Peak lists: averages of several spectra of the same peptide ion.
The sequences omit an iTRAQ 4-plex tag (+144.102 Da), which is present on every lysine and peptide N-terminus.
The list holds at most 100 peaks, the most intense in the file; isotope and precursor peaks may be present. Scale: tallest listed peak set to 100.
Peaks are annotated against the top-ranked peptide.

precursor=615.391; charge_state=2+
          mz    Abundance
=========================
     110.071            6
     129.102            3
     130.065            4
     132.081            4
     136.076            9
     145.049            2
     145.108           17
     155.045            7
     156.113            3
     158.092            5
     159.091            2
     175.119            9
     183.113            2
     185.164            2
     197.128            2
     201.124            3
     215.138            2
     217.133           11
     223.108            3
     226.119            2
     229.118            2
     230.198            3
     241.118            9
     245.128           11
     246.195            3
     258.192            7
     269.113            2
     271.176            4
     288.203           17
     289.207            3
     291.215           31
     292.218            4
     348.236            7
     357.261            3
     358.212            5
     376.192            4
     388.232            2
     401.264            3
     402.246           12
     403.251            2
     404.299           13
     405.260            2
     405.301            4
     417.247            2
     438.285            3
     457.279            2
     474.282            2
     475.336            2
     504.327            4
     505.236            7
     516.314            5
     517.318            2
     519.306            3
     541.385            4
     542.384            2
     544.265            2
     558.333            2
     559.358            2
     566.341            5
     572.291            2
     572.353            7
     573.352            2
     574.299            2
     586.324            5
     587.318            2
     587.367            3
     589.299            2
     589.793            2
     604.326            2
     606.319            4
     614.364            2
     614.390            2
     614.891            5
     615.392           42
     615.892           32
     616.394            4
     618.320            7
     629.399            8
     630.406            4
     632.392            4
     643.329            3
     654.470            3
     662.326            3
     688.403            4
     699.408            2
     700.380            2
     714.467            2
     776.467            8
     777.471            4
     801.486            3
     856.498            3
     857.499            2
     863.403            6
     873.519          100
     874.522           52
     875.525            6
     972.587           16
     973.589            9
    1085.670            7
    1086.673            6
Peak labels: 175.119 (y1 +R), 288.203 (y2 +L), 417.247 (y3 +E), 516.314 (y4 +V), 629.399 (y5 +L), 776.467 (y6 +F), 873.519 (y7 +P), 972.587 (y8 +V), 258.192 (b1 +L), 357.261 (b2 +V), 714.467 (b5 +PFL), 158.092 (y1-NH3), 271.176 (y2-NH3), 856.498 (y7-NH3), 230.198 (a1), 615.392 (parent^2+), 358.212 (internal PFL), 457.279 (internal VPFL), 586.324 (internal PFLVE), 699.408 (internal PFLVEL), 145.108 (whole tag), 289.207 (y2 M+1), 517.318 (y4 M+1), 587.318 (internal PFLVE M+1), 615.892 (parent^2+ M+1), 616.394 (parent^2+ M+2), 630.406 (y5 M+1), 777.471 (y6 M+1), 857.499 (y7-NH3 M+1), 874.522 (y7 M+1), 875.525 (y7 M+2), 973.589 (y8 M+1)
Putative peptide: LVPFLVELR
Conf.: very high
Alternatives: nothing close
PTMs: only the fixed ones
Monoisotopic mass: 1228.7665 Da
Cleavages seen: 8 of 8

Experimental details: The sample was obtained from Plasmodium falciparum. Ion dissociation was performed by HCD.